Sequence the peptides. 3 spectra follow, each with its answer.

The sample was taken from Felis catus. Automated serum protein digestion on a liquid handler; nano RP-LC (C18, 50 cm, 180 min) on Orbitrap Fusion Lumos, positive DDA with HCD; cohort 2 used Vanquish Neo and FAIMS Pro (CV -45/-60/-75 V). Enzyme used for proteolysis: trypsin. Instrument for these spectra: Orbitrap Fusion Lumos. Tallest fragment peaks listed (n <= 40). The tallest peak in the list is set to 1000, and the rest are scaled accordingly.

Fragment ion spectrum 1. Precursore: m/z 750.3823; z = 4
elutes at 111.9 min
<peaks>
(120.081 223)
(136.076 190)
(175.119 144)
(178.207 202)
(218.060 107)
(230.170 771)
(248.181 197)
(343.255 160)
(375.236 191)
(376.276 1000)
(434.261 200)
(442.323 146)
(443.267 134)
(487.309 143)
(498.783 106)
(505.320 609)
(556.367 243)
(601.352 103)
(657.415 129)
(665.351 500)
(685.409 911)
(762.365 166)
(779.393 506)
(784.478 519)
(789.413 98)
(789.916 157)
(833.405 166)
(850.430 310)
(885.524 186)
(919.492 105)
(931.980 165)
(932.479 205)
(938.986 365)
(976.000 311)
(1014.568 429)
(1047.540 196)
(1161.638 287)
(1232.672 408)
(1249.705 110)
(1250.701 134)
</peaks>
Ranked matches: {"LVNEVTEFAK[TMT6plex]GC[Carbamidomethyl]VADQSAANC[Carbamidomethyl]EK[TMT6plex]": "90%"}
Elemental formula: C121[13C]8H210N32[15N]2O43S2
Mass error: +2.0 ppm
Intensity explained: 45%
Fragment annotation: 120.081 F immonium, 230.170 intact tag, 376.276 y1, 487.309 y2-H2O, 505.320 y2, 665.351 y3, 762.365 y4-NH3, 779.393 y4, 789.413 b12++, 789.916 b12++ 13C, 833.405 y5-NH3, 850.430 y5, 931.980 b15++, 932.479 b8

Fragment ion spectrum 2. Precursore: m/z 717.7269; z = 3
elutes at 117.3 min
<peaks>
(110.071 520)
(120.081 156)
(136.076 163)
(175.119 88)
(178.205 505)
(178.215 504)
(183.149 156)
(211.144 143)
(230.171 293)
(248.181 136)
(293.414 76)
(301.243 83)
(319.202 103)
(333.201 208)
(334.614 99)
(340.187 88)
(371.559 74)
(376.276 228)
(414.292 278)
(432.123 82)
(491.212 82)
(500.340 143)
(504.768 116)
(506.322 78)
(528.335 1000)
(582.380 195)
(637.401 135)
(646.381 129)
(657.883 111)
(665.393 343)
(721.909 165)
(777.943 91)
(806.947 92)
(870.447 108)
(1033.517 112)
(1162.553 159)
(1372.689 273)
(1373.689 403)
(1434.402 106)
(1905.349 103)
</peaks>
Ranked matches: {"[TMT6plex]-ALNHLPLEYNFALYSR as its M+1 isotope": "99%"}
Elemental formula: C98[13C]4H153N24[15N]O26
Intensity explained: 60%
Fragment annotation: 110.071 H immonium, 120.081 F immonium, 136.076 Y immonium, 175.119 y1, 183.149 int. LP-CO, 211.144 int. LP, 230.171 intact tag, 333.201 b4++, 340.187 int. PLE, 414.292 b2, 500.340 a3, 528.335 b3, 637.401 a4, 665.393 b4, 870.447 y7, 1033.517 y8, 1162.553 y9, 1372.689 y11, 1373.689 y11 13C

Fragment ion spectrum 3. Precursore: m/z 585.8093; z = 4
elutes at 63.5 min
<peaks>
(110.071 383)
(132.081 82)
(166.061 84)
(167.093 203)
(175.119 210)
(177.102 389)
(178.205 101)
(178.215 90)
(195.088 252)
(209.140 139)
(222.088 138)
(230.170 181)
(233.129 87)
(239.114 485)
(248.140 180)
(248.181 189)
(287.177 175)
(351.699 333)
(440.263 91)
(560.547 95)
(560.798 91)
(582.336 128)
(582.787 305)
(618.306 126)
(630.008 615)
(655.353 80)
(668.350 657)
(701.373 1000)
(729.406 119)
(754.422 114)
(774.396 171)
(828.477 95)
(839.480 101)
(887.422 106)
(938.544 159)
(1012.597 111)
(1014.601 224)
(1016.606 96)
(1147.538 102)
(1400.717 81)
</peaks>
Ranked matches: {"THVDALRAQLAPYSDELRER": "90%"}
Elemental formula: C100H162N32O33
Mass error: +4.2 ppm
Intensity explained: 58%
Fragment annotation: 110.071 H immonium, 175.119 y1, 239.114 b2, 287.177 y4++, 351.699 y5++, 560.547 y19++++, 560.798 y19++++ 13C, 582.787 y9++, 618.306 y10++, 630.008 y16+++, 668.350 y17+++, 701.373 y18+++, 774.396 y13++, 887.422 y7-NH3, 1147.538 y9-NH3